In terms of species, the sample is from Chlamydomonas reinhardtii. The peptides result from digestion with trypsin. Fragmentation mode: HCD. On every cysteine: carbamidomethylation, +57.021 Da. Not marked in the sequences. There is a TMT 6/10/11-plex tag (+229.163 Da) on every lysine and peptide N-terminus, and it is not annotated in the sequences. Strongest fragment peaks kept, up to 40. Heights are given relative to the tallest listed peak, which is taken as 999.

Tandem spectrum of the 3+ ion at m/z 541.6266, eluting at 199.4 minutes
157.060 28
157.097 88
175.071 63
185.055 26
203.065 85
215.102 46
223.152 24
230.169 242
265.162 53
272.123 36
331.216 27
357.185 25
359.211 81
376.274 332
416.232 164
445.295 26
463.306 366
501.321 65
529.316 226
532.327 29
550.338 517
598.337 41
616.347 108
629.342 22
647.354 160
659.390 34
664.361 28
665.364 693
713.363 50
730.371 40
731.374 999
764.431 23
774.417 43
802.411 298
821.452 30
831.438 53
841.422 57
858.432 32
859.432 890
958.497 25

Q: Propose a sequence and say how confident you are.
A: EGLSDAGVDSSK, probability 99%

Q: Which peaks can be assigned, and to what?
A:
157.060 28 int. SS-H2O
157.097 88 int. GV
175.071 63 int. SS
185.055 26 int. SD-H2O
203.065 85 int. SD
215.102 46 int. VD
223.152 24 y2-H2O^2
230.169 242 whole tag
265.162 53 unassigned
272.123 36 int. GVD
331.216 27 a1
357.185 25 unassigned
359.211 81 b1
376.274 332 y1
416.232 164 b2
445.295 26 y2-H2O
463.306 366 y2
501.321 65 a3
529.316 226 b3
532.327 29 y3-H2O
550.338 517 y3
598.337 41 b4-H2O
616.347 108 b4
629.342 22 unassigned
647.354 160 y4-H2O
659.390 34 unassigned
664.361 28 unassigned
665.364 693 y4
713.363 50 b5-H2O
730.371 40 unassigned
731.374 999 b5
764.431 23 y5
774.417 43 a6
802.411 298 b6
821.452 30 y6
831.438 53 a7
841.422 57 b7-H2O
858.432 32 unassigned
859.432 890 b7
958.497 25 b8

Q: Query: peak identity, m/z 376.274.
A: The signal at m/z 376.274 corresponds to y1, namely the last residue (K), charge 1+.

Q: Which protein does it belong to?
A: Calcium-transporting ATPase (CHLRE_02g145100v5, A0A2K3E3U6), residues 60 to 71.